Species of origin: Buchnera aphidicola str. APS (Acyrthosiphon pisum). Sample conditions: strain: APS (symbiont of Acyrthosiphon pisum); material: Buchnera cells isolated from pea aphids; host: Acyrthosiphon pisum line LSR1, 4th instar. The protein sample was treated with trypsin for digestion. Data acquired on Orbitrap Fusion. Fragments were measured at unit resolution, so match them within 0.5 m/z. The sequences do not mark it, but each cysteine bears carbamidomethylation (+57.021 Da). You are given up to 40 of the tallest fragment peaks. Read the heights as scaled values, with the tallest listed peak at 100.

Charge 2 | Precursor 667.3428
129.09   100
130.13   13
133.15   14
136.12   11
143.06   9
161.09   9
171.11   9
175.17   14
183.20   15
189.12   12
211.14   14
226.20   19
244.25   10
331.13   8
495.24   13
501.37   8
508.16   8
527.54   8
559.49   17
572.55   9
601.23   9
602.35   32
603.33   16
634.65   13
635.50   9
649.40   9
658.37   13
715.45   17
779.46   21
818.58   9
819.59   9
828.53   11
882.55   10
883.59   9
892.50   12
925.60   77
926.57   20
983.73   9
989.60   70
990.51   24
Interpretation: TDKPLIGTGM(+15.99)ER
Posterior probability: 0.99
Modifications: oxidation on M10; Error: +0.2 ppm; Explained intensity: 31%; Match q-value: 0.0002; Source protein: DNA-directed RNA polymerase subunit beta (rpoB, P57146); Protein positions: 695-706
Fragment matches: 175.17: y1, 189.12: a2, 495.24: y9++, 508.16: y4, 527.54: a5, 559.49: y10++, 649.40: y6-NH3, 658.37: p-H2O++, 779.46: y7, 892.50: y8, 989.60: y9, 990.51: y9 M+1